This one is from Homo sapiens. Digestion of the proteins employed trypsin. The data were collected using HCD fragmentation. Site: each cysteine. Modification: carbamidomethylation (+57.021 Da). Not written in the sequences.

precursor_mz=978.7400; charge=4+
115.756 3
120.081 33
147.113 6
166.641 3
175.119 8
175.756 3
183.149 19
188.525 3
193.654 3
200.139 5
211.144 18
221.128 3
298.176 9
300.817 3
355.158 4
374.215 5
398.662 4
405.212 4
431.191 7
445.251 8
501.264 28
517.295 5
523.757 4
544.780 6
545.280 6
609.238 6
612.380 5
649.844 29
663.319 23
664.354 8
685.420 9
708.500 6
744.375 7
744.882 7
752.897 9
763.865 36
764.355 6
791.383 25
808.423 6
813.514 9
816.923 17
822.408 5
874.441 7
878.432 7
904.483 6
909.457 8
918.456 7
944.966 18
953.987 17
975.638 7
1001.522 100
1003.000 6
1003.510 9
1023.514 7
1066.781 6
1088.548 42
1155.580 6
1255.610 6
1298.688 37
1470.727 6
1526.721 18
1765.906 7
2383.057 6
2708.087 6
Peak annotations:
175.119	y1 +R
374.215	y3 +AQ
445.251	y4 +A
663.319	y6 +SM
791.383	y7 +Q
1001.522	y9 +PL
501.264	y9(2+)
1088.548	y10 +S
544.780	y10(2+)
1298.688	y12 +PL
649.844	y12(2+)
1470.727	y14 +GD
1003.510	y19(2+)
752.897	b13(2+)
816.923	b14(2+) +Q
918.456	b8-NH3
523.757	b9-NH3(2+)
744.375	b13-NH3(2+)
808.423	b14-NH3(2+)
909.457	b16-NH3(2+)
944.966	b17-NH3(2+)
183.149	PL-CO internal
211.144	PL internal
298.176	PLS internal
120.081	immonium F
545.280	y10(2+) iso1
744.882	b13-NH3(2+) iso1
Candidate: QTIAHQQQQLTNLQMAAVTMGFGDPLSPLQSMAAQR at M+1 - strong
Molecular formula: C166H272N50O53S3
Share of listed intensity explained: 66%
Backbone bonds with an ion: 12 of 35
From protein: Poly(U)-binding-splicing factor PUF60 (PUF60, Q9UHX1)
Order taken from the database: Q1-L13, M15-A17, V18-F22, G23-D24, P25-L26, P28-L29, S31-M32, A34-Q35